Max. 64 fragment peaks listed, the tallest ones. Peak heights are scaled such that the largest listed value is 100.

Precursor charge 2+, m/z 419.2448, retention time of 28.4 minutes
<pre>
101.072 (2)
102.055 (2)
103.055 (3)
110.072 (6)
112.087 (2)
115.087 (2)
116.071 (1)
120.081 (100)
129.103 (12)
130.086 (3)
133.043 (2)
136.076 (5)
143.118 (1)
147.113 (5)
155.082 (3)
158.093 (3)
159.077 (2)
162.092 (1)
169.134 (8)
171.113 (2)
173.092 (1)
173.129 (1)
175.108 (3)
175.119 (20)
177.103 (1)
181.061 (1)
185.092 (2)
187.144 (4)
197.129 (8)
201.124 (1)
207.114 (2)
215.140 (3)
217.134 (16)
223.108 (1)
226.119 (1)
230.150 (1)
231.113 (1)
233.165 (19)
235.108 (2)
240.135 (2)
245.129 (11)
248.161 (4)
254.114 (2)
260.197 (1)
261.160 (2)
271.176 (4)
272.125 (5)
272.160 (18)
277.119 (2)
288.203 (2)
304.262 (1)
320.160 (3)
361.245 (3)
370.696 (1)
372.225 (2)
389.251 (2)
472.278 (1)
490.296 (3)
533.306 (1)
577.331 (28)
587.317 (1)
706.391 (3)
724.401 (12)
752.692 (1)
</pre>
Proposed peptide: IFSTTIR
Confidence: firm, 99%
Formula: C38H64N10O11 | Precursor mass error: -0.7 ppm | Explained intensity: 60% | Bond coverage: 6 of 6 | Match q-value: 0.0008 | Measured neutral mass: 836.475 Da
Annotated peaks:
175.12 → y1
288.20 → y2
389.25 → y3
490.30 → y4
577.33 → y5
724.40 → y6
261.16 → b2
158.09 → y1-NH3
271.18 → y2-NH3
372.23 → y3-NH3
706.39 → y6-H2O
233.17 → a2
187.14 → int TI-CO
197.13 → int TI-H2O
207.11 → int FS-CO
215.14 → int TI
235.11 → int FS
112.09 → imm R-NH3
120.08 → imm F

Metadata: The specimen is from Macrostomum lignano. Recorded for this sample: strain: DV1. Enzyme: trypsin. Spectra were acquired by HCD fragmentation; the instrument was Q Exactive.